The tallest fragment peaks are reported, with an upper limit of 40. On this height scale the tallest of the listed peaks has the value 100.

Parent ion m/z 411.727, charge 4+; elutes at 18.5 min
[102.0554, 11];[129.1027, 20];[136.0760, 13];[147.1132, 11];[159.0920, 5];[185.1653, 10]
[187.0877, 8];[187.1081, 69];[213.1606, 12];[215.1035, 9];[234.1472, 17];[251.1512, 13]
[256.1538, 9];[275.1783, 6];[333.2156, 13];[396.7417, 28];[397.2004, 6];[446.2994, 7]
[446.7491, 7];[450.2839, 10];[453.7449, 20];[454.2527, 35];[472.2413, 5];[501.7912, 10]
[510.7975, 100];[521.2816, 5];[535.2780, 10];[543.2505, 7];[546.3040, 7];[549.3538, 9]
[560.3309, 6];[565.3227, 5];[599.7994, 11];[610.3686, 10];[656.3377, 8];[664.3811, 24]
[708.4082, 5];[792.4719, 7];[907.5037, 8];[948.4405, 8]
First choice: LHEALRADYEIVSK
Confidence in the match: very strong
Modifications: none | Elemental formula: C73H118N20O23 | Intensity explained: 28% | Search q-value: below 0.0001 | From protein: GAF domain protein (DVU_0566, Q72EL2) | Location: 164-177 | Order not fixed by the main ion series: L1-H2, E3-D8
Assigned peaks: imm(E) at 102.0554, y1-H2O at 129.1027, imm(Y) at 136.0760, y1 at 147.1132, y2 at 234.1472, b2 at 251.1512, y3 at 333.2156, y4 at 446.2994, b8 2+ at 453.7449, b9 2+ at 535.2780, b5-H2O at 546.3040, b10 2+ at 599.7994, b11 2+ at 656.3377
Further peaks fit a co-eluting peptide: DVLDKDVFRK/3 at m/z 412.23, with b2 at 215.1035, y3 at 450.2839, y4 at 549.3538, y5 at 664.3811, y6 at 792.4719, y7 at 907.5037

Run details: The study covers Nitratidesulfovibrio vulgaris str. Hildenborough and Methanococcus maripaludis S2. Sample conditions: material: whole cells; medium: CCMA medium, anaerobic, 37 °C; time: stationary phase. The proteins underwent trypsin digestion. Fragment spectra were generated by HCD and measured on Orbitrap Exploris 480.